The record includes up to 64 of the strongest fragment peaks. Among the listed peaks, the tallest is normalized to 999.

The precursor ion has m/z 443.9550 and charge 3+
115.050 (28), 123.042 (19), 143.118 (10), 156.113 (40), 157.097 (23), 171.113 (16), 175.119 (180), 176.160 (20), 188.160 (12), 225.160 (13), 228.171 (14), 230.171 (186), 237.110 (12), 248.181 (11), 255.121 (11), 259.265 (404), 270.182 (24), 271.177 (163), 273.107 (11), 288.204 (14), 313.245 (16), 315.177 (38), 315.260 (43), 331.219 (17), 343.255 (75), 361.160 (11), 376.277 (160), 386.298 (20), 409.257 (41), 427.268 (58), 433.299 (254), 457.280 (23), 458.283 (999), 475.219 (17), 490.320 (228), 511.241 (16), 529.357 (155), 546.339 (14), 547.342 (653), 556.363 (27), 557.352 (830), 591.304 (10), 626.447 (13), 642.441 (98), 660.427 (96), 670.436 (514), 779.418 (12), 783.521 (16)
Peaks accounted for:
| m/z | ion |
|---|---|
| 115.05 | int GG |
| 143.12 | int LG-CO |
| 171.11 | int LG |
| 230.17 | tag ion |
| 315.26 | a1 |
| 343.26 | b1 |
| 376.28 | y1 |
| 433.30 | y2 |
| 458.28 | b2 |
| 490.32 | y3 |
| 529.36 | a3 |
| 547.34 | y4 |
| 557.35 | b3 |
| 642.44 | a4 |
| 660.43 | y5 |
| 670.44 | b4 |
| 783.52 | b5 |
Leading candidate: [TMT6plex]-IDVLLGGGK[TMT6plex]
Probability: 99%
Other possibilities: none in contention
Modified residues: a TMT 6/10/11-plex tag on the N-terminus and a TMT 6/10/11-plex tag on K9
Error: -0.1 ppm
Share of listed intensity explained: 77%
Bonds covered: 8 of 8
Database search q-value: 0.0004
Neutral mass: 1328.843 Da

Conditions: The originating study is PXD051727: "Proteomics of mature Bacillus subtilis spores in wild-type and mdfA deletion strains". The material is from Bacillus subtilis PY79. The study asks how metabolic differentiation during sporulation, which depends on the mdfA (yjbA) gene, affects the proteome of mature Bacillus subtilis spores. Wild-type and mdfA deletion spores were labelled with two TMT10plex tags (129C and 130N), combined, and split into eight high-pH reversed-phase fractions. Sample details: strain: PY79; material: mature spores; extract: high pH reversed-phase peptide fraction; fraction: 7. Proteins were subjected to digestion with trypsin. The instrument was Orbitrap Fusion.